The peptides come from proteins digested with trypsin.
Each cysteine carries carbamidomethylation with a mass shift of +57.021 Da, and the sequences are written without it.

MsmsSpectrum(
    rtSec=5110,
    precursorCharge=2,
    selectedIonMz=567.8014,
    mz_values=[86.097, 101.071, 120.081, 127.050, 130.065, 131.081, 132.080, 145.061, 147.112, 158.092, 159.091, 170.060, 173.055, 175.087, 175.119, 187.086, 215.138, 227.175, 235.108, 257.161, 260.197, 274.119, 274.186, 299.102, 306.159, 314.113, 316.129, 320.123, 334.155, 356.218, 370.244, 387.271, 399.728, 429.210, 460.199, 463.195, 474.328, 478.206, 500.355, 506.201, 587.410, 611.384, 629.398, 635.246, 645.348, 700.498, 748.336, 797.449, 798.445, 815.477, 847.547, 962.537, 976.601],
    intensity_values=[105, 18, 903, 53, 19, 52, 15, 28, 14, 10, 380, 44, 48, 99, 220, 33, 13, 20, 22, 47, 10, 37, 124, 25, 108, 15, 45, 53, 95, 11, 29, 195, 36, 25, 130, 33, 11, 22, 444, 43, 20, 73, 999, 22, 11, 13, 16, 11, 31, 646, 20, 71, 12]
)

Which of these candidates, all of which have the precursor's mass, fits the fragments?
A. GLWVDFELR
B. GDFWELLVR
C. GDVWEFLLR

B
Matching b and y ions: 1 for A, 12 for B and 3 for C.

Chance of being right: 99%
Fragment annotation: 629.398: y(5) | 120.081: immonium F | 815.477: y(6) | 500.355: y(4) | 159.091: immonium W | 175.119: y(1) | 387.271: y(3) | 274.186: y(2) | 306.159: internal FW-CO | 86.097: immonium L/I | 334.155: internal FW | 611.384: y(5)-H2O | 962.537: y(7) | 320.123: b(3) | 173.055: b(2) | 257.161: y(2)-NH3 | 316.129: internal WE | 506.201: b(4) | 399.728: y(6)-NH3^2+ | 463.195: internal FWE | 798.445: y(6)-NH3 | 370.244: y(3)-NH3 | 145.061: a(2) | 429.210: internal WEL | 478.206: a(4) | 635.246: b(5) | 227.175: internal LL | 748.336: b(6) | 356.218: internal ELL | 158.092: y(1)-NH3
Probably co-isolated: SAEFLLTLLK/2 at m/z 567.84, with 147.112: y(1) | 260.197: y(2) | 474.328: y(4) | 587.410: y(5) | 700.498: y(6) | 976.601: y(8)